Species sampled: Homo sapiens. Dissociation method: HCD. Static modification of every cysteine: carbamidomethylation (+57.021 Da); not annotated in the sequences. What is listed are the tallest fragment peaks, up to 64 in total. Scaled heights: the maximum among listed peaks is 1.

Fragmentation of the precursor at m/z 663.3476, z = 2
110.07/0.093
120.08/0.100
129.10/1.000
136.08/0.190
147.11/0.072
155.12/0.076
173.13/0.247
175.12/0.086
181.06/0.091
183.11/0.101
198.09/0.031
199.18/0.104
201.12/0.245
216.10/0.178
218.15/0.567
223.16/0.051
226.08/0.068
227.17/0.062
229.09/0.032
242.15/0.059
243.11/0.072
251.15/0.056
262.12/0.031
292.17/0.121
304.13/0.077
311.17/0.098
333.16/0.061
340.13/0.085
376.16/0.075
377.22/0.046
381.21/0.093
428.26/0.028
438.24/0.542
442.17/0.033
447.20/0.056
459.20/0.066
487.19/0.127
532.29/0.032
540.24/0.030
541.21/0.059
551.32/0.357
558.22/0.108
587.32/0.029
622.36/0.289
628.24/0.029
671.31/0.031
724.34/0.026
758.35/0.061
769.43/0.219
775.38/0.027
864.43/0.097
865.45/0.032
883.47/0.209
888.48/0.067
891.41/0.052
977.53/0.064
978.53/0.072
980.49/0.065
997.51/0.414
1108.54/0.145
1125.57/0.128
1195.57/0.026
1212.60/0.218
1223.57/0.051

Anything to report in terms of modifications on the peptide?
No, there is none to report.

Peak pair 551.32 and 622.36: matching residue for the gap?
A gap of 71.04 fits alanine (A), residue mass 71.04.

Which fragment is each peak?
y_2 +KA (218.15), y_3 +Y (381.21), y_4 +G (438.24), y_5 +L (551.32), y_6 +A (622.36), y_7 +F (769.43), y_8 +N (883.47), y_9 +N (997.51), y_10 +Q (1125.57), y_11 +S (1212.60), b_2 +LS (201.12), b_7 (775.38), b_10 +LGY (1108.54), y_9-NH3 (980.49), b_2-H2O (183.11), b_3-H2O (311.17), b_5-NH3 (540.24), b_7-NH3 (758.35), a_2 (173.13), internal SQ-H2O (198.09), internal SQ (216.10), internal NN (229.09), internal ALG (242.15), internal QN (243.11), internal NF (262.12), internal YK (292.17), internal NFA (333.16), internal NNF (376.16), internal NNFA (447.20), imm F (120.08), imm Y (136.08)

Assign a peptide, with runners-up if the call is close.
LSQNNFALGYKA
ID confidence: high

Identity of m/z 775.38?
The ion b_7 gives the peak at m/z 775.38; it corresponds to the first 7 residues (LSQNNFA), charge 1+.

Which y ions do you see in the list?
y2, y3, y4, y5, y6, y7, y8, y9, y10 and y11.

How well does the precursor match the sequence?
We calculate m/z 663.3461, so the error is +2.3 ppm.